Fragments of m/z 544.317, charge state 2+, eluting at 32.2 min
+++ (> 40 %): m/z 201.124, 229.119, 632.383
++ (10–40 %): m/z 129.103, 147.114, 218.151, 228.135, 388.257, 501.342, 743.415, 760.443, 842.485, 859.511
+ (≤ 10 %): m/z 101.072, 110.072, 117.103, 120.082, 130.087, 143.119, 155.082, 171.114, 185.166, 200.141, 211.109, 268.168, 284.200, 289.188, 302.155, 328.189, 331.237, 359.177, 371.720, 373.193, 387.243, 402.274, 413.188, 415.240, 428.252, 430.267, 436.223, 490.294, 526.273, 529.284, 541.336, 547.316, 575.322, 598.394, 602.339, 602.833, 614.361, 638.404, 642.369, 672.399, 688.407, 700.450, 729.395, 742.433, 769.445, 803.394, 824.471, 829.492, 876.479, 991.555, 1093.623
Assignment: DIVQMIGIAK
Reliability: 99%
PTMs: none
Matched intensity: 74%
Protein match: 1-deoxy-D-xylulose-5-phosphate synthase (DEACI_0479, A0A8S0WIC9)
Residues: 19-28
Order not shown by the fragments: D1-I2
Labelled peaks: immonium Q 101.072; y1-H2O 129.103; y1-NH3 130.087; IG-CO internal 143.119; y1 147.114; IG internal 171.114; y2-H2O 200.141; a2 201.124; b2-H2O 211.109; y2 218.151; VQ internal 228.135; b2 229.119; IGI internal 284.200; MIG internal 302.155; b3 328.189; y3 331.237; VQM internal 359.177; QMI internal 373.193; y4 388.257; MIGI internal 415.240; y5 501.342; y6 632.383; y7-NH3 743.415; y7 760.443; y8-NH3 842.485; y8 859.511
Probably co-isolated: IDKAIFPGIQGGPLMHVIAAK (4+), giving y3 289.188; y4 402.274; b4 428.252; b5 541.336; y6 638.404; b6 688.407; y7 769.445; y11 1093.623

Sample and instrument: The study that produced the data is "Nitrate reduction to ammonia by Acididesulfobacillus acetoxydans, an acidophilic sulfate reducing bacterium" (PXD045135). Species sampled: Acididesulfobacillus acetoxydans. Experimental condition: strain: DSM 29876; material: cells; medium: anoxic basal medium with glycerol and yeast extract; time: mid-exponential phase; treatment: nitrate as electron acceptor (20 mM nitrate). The digestion used trypsin. Which instrument and fragmentation? Orbitrap Exploris 480 and HCD.